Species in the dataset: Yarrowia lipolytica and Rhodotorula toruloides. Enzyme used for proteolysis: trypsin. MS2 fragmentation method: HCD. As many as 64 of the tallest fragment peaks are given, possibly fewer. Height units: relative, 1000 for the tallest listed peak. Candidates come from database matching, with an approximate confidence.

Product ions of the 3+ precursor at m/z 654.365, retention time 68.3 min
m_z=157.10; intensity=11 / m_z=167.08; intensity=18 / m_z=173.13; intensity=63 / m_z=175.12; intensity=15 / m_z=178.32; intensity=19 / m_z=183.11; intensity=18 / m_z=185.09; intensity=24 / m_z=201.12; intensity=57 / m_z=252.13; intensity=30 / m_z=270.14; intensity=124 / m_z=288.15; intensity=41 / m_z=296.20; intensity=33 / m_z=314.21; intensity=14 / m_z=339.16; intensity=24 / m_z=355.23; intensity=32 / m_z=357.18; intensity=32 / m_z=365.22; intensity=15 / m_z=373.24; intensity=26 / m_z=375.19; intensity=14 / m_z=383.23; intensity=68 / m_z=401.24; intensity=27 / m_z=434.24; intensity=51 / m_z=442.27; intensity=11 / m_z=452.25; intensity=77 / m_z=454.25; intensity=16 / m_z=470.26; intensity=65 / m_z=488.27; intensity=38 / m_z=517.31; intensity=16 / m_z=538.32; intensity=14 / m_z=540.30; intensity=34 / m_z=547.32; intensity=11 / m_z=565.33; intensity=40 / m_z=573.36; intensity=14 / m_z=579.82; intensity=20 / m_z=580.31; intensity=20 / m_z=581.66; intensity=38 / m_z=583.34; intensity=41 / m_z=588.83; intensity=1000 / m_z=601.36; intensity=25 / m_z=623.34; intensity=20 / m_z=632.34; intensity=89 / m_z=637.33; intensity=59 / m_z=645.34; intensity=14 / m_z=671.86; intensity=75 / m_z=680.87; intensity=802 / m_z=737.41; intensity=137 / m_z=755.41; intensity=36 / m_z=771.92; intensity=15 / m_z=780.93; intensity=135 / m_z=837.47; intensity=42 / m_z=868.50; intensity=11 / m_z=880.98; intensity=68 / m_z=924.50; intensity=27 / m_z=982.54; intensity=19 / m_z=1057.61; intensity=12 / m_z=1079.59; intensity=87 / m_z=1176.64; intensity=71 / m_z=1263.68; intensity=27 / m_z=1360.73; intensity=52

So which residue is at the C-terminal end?
That is arginine (R).

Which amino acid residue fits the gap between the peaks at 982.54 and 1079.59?
A residue mass of 97.05, that of proline (P), matches the observed gap of 97.05.

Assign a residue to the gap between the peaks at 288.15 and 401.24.
The gap equals 113.09 and corresponds to leucine or isoleucine (L/I), which has a residue mass of 113.08.

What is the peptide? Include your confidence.
1) LSSLSLPSPPNLTHTIQR (very strong)

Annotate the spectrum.
mz,ion
588.83,y10++
680.87,y12++
737.41,y13++
780.93,y14++
270.14,b3-H2O
632.34,y11++
1079.59,y9
671.86,y12-H2O++
1176.64,y10
880.98,y16++
383.23,b4-H2O
470.26,b5-H2O
173.13,a2
637.33,y5-NH3
201.12,b2
1360.73,y12
837.47,y15++
583.34,b6-H2O
288.15,b3
488.27,b5
755.41,y6
540.30,y9++
296.20,internal LSL-H2O
1263.68,y11
401.24,b4
924.50,y17++
373.24,a4
601.36,b6
185.09,internal PS
623.34,y11-H2O++
580.31,y10-NH3++
579.82,y10-H2O++
982.54,y8
183.11,b2-H2O
167.08,internal PS-H2O
517.31,y4
175.12,y1
771.92,y14-H2O++
314.21,internal LSL
375.19,internal SSLS
573.36,a6
868.50,y7
157.10,internal PS-CO

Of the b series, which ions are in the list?
b2, b3, b4, b5 and b6.

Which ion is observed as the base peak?
At m/z 588.83 the ion is y10++, which denotes the last 10 residues (PPNLTHTIQR), charge 2+.

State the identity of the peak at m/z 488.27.
That peak, m/z 488.27, is b5: the first 5 residues (LSSLS), charge 1+.

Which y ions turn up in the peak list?
y1, y4, y6, y7, y8, y9, y10, y11, y12, y13, y14, y15, y16 and y17.